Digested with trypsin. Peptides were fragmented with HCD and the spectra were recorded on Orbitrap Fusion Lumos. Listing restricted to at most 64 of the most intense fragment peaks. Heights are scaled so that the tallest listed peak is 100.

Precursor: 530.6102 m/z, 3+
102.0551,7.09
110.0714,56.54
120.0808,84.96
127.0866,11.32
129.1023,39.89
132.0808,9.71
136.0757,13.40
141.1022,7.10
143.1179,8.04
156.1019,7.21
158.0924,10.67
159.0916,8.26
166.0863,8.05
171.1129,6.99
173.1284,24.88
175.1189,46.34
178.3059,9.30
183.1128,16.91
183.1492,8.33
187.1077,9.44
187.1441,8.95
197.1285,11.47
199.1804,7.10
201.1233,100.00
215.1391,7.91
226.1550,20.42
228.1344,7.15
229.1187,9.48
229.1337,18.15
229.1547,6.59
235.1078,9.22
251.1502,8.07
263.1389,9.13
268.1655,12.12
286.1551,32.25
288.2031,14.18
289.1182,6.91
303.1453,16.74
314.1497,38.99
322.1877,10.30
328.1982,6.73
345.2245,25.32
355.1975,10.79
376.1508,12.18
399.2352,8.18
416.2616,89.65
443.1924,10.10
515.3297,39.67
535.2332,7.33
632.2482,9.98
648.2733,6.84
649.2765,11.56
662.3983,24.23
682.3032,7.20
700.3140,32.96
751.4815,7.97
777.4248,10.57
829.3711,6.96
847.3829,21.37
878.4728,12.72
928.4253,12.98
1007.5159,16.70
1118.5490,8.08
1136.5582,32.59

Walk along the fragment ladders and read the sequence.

Taking the precursor at m/z 530.6102 with its charge of 3+, we get a neutral mass of 1588.809 Da.

y series, C-terminal end first, starting from the mass of water plus a proton (19.018):
y1 175.1189: +156.1011 = R
y2 288.2031: +113.0842 = L/I
y3 345.2245: +57.0214 = G
y4 416.2616: +71.0371 = A
y5 515.3297: +99.0681 = V
y6 662.3983: +147.0686 = F
y7 777.4248: +115.0265 = D
y8 878.4728: +101.0480 = T
y9 1007.5159: +129.0431 = E
y10 1136.5582: +129.0423 = E
From the last y ion to the whole peptide (MH+): 453.26 = an unassigned stretch

b series read N-terminus first; origin at a proton (1.007):
b2 229.1187: +228.1114 = a gap (could be D + L/I, or E + V, or M + P, in either order)
b(n) 928.4253: +699.3066 = an unassigned stretch

b 229.1187 plus y 1136.5582 differs from the neutral mass plus two protons by 225.15 = a gap (could be K + P, in either order)

From these steps alone: <228.1114><225.15>EETDFVAGLR. Read L as L or I.

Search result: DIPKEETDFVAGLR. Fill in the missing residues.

DI accounts for the 228.1114 gap (calc. 228.111).
PK accounts for the 225.15 gap (calc. 225.148).
The whole peptide comes to 1588.810 Da, against 1588.809 measured.

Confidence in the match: 0.99
Identified fragments:
mz,ion
102.0551,immonium E
120.0808,immonium F
143.1179,int VA-CO
158.0924,y1-NH3
171.1129,int VA
175.1189,y1
201.1233,a2
226.1550,int PK
228.1344,int VAG
229.1187,b2
288.2031,y2
328.1982,y3-NH3
345.2245,y3
355.1975,int PKE
399.2352,y4-NH3
416.2616,y4
515.3297,y5
662.3983,y6
700.3140,int PKEETD
777.4248,y7
878.4728,y8
928.4253,b8
1007.5159,y9
1118.5490,y10-H2O
1136.5582,y10